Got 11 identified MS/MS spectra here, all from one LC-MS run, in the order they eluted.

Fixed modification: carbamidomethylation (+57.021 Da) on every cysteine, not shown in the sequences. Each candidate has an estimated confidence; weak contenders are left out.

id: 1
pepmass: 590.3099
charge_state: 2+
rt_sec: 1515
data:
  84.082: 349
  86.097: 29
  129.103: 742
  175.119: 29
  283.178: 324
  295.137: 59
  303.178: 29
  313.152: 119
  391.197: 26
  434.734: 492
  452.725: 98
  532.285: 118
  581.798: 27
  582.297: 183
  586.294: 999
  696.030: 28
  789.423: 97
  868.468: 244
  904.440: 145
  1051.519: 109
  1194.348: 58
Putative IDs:
#1 KFDKETQQR 99%
Chemical formula: C50H82N16O17 | Theoretical neutral mass: 1178.6044 Da | Mass error: +0.7 ppm | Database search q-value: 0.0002
Matched peaks:
Imm-K-NH3	84.08
y(4)	532.29
y(8)	1051.52
y(7)^2+	452.73
y(6)	789.42
y(1)	175.12
y(2)	303.18
parent-NH3^2+	581.80
b(3)	391.20

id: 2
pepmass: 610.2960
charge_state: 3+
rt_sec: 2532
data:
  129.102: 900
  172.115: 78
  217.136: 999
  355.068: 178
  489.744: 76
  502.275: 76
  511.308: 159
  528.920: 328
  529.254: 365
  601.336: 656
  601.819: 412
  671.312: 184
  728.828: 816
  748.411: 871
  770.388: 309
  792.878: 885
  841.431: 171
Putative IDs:
#1 MLKDSFEHAGSDKHAR 90%
Chemical formula: C77H121N25O25S | Theoretical neutral mass: 1827.8686 Da | Mass error: -1.3 ppm | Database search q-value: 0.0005
Matched peaks:
a(2)	217.14
y(14)^2+	792.88
y(13)^2+	728.83
y(14)^3+ M+1	529.25
y(14)^3+	528.92
y(7)	770.39
y(12)^2+	671.31
y(8)	841.43
y(4)	511.31
y(9)^2+	489.74

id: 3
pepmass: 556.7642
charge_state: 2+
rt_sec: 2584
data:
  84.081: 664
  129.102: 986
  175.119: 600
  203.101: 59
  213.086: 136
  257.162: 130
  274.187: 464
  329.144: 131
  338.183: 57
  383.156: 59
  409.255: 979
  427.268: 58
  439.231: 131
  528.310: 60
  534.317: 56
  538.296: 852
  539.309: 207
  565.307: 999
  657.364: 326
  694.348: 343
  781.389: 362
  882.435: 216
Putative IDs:
#1 ETTSEGAVYR 99%
Chemical formula: C46H73N13O19 | Theoretical neutral mass: 1111.5146 Da | Mass error: -0.6 ppm | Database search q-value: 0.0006
Matched peaks:
y(5)	565.31
y(1)	175.12
y(7)	781.39
y(6)	694.35
y(8)	882.44
b(2)-H2O	213.09
a(2)	203.10
y(2)	338.18

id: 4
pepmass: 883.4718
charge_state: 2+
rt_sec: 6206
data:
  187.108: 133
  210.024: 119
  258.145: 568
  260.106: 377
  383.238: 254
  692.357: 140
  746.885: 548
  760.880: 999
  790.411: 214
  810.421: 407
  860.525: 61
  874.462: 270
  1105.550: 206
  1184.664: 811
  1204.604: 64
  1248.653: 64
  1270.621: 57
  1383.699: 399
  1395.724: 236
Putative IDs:
#1 SVAIFSDADRHALHVK 99%
Chemical formula: C78H124N24O23 | Theoretical neutral mass: 1764.9271 Da | Mass error: +1.1 ppm | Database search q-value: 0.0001
Matched peaks:
b(14)^2+	760.88
b(3)	258.15
b(15)^2+	810.42
b(13)	1383.70
parent-H2O^2+	874.46
y(3)	383.24
y(12)	1395.72
y(14)^2+	790.41
b(13)^2+	692.36
b(2)	187.11
y(11)	1248.65
y(7)	860.53
b(12)	1270.62

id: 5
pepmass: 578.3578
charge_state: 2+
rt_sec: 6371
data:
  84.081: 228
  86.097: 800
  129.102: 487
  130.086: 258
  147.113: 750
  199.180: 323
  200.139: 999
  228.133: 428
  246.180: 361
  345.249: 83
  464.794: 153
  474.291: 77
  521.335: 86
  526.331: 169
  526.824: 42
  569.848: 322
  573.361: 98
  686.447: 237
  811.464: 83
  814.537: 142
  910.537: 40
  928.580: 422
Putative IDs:
#1 NLNKLVEVVK 99%
Chemical formula: C52H94N14O15 | Theoretical neutral mass: 1154.7023 Da | Mass error: -1.1 ppm | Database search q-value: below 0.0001
Matched peaks:
a(2)	200.14
Imm-L/I	86.10
y(1)	147.11
y(1)-H2O	129.10
b(2)	228.13
y(8)	928.58
y(2)	246.18
parent-NH3^2+	569.85
y(1)-NH3	130.09
y(6)	686.45
Imm-K-NH3	84.08
y(8)^2+	464.79
y(7)	814.54
y(5)	573.36
y(9)^2+	521.34
y(3)	345.25
b(7)	811.46
y(4)	474.29
b(8)	910.54

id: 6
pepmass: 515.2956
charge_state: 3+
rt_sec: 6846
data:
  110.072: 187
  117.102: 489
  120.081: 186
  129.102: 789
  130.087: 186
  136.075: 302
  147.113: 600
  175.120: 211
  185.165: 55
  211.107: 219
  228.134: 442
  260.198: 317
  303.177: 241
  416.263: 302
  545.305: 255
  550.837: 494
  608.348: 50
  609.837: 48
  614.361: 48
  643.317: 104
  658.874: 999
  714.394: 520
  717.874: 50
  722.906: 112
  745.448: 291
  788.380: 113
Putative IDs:
#1 VQTDGGLKTGLDVIK 99%
Chemical formula: C67H118N18O23 | Theoretical neutral mass: 1542.8617 Da | Mass error: +2.1 ppm | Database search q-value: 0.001
Matched peaks:
y(13)^2+	658.87
y(1)-H2O	129.10
y(1)	147.11
y(14)-NH3^2+	714.39
y(11)^2+	550.84
b(2)	228.13
y(2)	260.20
y(7)	745.45
b(2)-NH3	211.11
y(1)-NH3	130.09
y(14)^2+	722.91
y(12)^2+	608.35

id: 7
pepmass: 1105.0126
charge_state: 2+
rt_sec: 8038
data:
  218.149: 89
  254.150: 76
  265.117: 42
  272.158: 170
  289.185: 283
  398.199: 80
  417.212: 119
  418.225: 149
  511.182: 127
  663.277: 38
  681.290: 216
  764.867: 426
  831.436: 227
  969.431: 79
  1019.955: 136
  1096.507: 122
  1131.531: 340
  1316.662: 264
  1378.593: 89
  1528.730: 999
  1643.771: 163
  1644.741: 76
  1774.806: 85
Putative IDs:
#1 VATYMDPDGKGQDWNLEAAK 99%
Chemical formula: C96H145N25O33S | Theoretical neutral mass: 2208.0157 Da | Mass error: -2.3 ppm | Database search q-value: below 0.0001
Matched peaks:
y(14)	1528.73
y(14)^2+	764.87
y(10)	1131.53
y(3)	289.19
y(12)	1316.66
y(7)	831.44
b(6)	681.29
b(3)	272.16
y(15)	1643.77
y(4)	418.23
y(18)^2+	1019.96
int TYMD	511.18
parent-NH3^2+	1096.51
b(4)-H2O	417.21
y(2)	218.15
b(13)	1378.59
y(16)	1774.81
int PDGK	398.20
y(17)^2+	969.43
b(3)-H2O	254.15
int TY	265.12
b(6)-H2O	663.28

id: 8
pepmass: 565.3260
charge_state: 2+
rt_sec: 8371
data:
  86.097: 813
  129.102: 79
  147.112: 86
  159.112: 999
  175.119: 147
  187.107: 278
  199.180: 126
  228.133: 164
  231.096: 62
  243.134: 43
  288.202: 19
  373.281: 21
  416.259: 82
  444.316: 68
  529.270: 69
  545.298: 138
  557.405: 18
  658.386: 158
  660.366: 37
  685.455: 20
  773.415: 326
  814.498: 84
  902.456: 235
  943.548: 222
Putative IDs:
#1 SVEEQLALIK 99%
Chemical formula: C50H88N12O17 | Theoretical neutral mass: 1128.6390 Da | Mass error: -1.4 ppm | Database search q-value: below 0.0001
Matched peaks:
a(2)	159.11
Imm-L/I	86.10
b(2)	187.11
y(8)	943.55
y(1)	147.11
y(7)	814.50
y(1)-H2O	129.10
y(4)	444.32
y(3)	373.28
y(6)	685.46
y(5)	557.41
Probable second peptide in the scan: GGLEDLEQIR (2+), giving y(1) 175.12, b(3) 228.13, y(2) 288.20, y(3) 416.26, y(4) 545.30, y(5) 658.39, y(6) 773.42, y(7) 902.46

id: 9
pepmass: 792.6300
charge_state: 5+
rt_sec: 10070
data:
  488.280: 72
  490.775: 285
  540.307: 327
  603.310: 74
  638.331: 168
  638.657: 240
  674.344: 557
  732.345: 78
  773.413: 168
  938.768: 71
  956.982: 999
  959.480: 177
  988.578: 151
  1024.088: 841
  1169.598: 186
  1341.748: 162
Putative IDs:
#1 AHKRPGYVAVTLSLKPTGVAPGDVTDKQLDAVADLAER 90%
Chemical formula: C174H288N50O55 | Theoretical neutral mass: 3958.1276 Da | Mass error: -3.5 ppm | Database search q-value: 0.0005
Matched peaks:
y(18)^2+	956.98
b(20)^2+	1024.09
y(6)	674.34
b(10)^2+	540.31
b(9)^2+	490.78
y(23)^2+	1169.60
y(9)	959.48
y(18)^3+	638.33
y(7)	773.41
b(19)^2+	988.58
y(5)	603.31
y(4)	488.28

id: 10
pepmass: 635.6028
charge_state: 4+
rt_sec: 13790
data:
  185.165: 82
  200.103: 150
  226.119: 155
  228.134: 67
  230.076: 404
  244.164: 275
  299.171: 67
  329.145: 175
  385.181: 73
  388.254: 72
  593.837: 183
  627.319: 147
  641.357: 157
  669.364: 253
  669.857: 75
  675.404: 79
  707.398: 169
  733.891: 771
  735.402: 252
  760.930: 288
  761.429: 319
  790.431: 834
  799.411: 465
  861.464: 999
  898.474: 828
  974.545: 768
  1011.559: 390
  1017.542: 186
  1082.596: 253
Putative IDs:
#1 VLDREWVLAQANAVLADSTVAAVK 99%
Chemical formula: C113H187N31O35 | Theoretical neutral mass: 2538.3806 Da | Mass error: +0.6 ppm | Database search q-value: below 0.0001
Matched peaks:
y(9)	861.46
y(8)	790.43
b(7)	898.47
b(13)^2+	733.89
y(10)	974.55
b(6)	799.41
b(8)	1011.56
y(5)^2+	244.16
b(9)	1082.60
b(11)^2+	641.36
int AQ	200.10
a(2)	185.17
y(7)	675.40
int AQAN	385.18
y(4)	388.25

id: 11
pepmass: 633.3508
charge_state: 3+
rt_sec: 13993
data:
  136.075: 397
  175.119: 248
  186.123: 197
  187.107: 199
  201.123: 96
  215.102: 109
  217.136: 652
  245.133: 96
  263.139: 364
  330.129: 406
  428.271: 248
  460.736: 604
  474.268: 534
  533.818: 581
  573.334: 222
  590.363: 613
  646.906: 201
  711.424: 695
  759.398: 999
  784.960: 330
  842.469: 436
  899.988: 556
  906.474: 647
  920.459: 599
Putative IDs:
#1 VDDFEILPLSLLDRPR 99%
Chemical formula: C86H140N22O26 | Theoretical neutral mass: 1897.0309 Da | Mass error: -0.2 ppm | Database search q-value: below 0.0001
Matched peaks:
y(12)^2+	711.42
y(10)^2+	590.36
y(9)^2+	533.82
y(15)^2+	899.99
y(14)^2+	842.47
b(3)	330.13
y(13)^2+	784.96
y(3)	428.27
y(1)	175.12
y(11)^2+	646.91
a(2)	187.11
b(2)	215.10
int LS	201.12

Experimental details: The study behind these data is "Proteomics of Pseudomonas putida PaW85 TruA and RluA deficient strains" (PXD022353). The biological material was derived from Pseudomonas putida KT2440. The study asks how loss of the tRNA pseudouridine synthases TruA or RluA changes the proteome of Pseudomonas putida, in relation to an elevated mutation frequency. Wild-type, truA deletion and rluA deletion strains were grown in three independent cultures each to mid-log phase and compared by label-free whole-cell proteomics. Experimental condition: strain: PaW85 (KT2440 isogenic); material: whole cells; genotype: wild type; medium: M9 glucose + casamino acids; time: mid-log phase. enzyme=trypsin. Instrument of acquisition: LTQ Orbitrap XL.